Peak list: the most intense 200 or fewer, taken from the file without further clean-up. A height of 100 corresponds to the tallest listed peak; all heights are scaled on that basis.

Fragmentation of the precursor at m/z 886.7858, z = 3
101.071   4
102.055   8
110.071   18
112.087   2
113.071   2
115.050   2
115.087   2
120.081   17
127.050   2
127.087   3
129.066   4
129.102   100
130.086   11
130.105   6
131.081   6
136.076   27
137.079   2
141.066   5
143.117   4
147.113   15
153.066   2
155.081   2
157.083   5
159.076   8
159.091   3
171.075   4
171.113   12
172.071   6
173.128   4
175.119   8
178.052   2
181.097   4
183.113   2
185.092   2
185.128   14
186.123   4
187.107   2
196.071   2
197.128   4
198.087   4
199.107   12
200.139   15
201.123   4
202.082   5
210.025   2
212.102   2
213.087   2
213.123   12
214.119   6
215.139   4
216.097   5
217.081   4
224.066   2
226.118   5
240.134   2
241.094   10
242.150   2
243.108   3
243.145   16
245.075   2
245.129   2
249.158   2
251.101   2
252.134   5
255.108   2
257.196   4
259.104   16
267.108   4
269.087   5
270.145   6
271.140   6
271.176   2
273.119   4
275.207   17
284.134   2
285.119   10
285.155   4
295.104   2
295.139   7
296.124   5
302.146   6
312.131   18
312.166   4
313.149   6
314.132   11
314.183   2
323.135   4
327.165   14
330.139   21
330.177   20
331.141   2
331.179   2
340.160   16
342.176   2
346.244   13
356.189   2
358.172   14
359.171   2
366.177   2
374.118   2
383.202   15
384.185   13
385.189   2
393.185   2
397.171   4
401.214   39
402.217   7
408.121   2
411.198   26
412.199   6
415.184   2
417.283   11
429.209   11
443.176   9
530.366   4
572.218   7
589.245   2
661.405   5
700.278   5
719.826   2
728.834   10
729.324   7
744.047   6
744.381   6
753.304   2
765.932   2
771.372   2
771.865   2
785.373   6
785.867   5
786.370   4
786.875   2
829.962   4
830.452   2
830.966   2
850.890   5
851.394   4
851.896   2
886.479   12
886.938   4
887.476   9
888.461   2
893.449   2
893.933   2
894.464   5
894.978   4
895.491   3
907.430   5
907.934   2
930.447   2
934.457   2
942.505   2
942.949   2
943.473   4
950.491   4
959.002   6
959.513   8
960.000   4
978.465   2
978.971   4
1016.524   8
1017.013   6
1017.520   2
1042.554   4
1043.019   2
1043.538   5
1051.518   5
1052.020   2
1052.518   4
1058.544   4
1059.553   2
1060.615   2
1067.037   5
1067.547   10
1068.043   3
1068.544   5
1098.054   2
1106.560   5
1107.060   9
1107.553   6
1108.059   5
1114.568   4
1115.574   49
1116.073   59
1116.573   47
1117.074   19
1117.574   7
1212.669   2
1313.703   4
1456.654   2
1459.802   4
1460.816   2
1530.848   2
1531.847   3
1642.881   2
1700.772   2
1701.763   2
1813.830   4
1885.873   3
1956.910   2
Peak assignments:
| m/z | ion |
|---|---|
| 101.071 | imm(Q) |
| 102.055 | imm(E) |
| 112.087 | imm(R-17) |
| 129.102 | y1-18 |
| 130.086 | y1-17 |
| 130.105 | y1-18 isotope |
| 131.081 | a2 |
| 141.066 | b2-18 |
| 147.113 | y1 |
| 159.076 | b2 |
| 172.071 | internal GGG |
| 198.087 | b3-18 |
| 202.082 | internal SGG |
| 214.119 | internal GGV |
| 216.097 | b3 |
| 255.108 | b4-18 |
| 257.196 | y2-18 |
| 259.104 | internal SGGG |
| 271.140 | internal GGGV |
| 271.176 | internal AAK |
| 273.119 | b4 |
| 275.207 | y2 |
| 296.124 | internal PTD-18 |
| 302.146 | a5 |
| 312.131 | b5-18 |
| 314.132 | internal PTD |
| 330.139 | b5 |
| 331.141 | b5 isotope |
| 346.244 | y3 |
| 358.172 | internal QATG |
| 374.118 | internal DEE |
| 401.214 | a6 |
| 402.217 | a6 isotope |
| 411.198 | b6-18 |
| 412.199 | b6-18 isotope |
| 417.283 | y4 |
| 429.209 | b6 |
| 443.176 | internal PTDE |
| 530.366 | y5 |
| 572.218 | internal PTDEE |
| 661.405 | y6 |
| 700.278 | internal PTDEEQ |
| 765.932 | y14(2+) |
| 829.962 | y15(2+) |
| 950.491 | y17-17(2+) |
| 959.002 | y17(2+) |
| 959.513 | y17(2+) isotope |
| 1016.524 | y18(2+) |
| 1058.544 | y19-17(2+) |
| 1067.037 | y19(2+) |
| 1067.547 | y19(2+) isotope |
| 1068.043 | y19(2+) 2nd isotope |
| 1068.544 | y19(2+) 3rd isotope |
| 1106.560 | y20-18(2+) |
| 1107.060 | y20-17(2+) |
| 1107.553 | y20-17(2+) isotope |
| 1108.059 | y20-17(2+) 2nd isotope |
| 1115.574 | y20(2+) |
| 1116.073 | y20(2+) isotope |
| 1116.573 | y20(2+) 2nd isotope |
| 1117.074 | y20(2+) 3rd isotope |
| 1530.848 | y14 |
| 1531.847 | y14 isotope |
Candidate: ASGGGVPTDEEQATGLEREIMLAAKK
How sure: 99%
Modifications: none
Molecular formula: C111H188N32O41S
Monoisotopic mass: 2657.3330 Da
Species: Homo sapiens
Neutral mass: 2657.336 Da

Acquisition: Sample source (organism): Homo sapiens. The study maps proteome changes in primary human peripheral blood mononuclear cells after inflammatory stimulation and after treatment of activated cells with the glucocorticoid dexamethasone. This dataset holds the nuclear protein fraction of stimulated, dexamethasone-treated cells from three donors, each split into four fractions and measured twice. The sample: material: peripheral blood mononuclear cells; treatment: inflammatory stimulation plus dexamethasone; extract: nuclear proteins; method: Q Exactive LC-MS/MS. The technique used to fragment the peptides was HCD.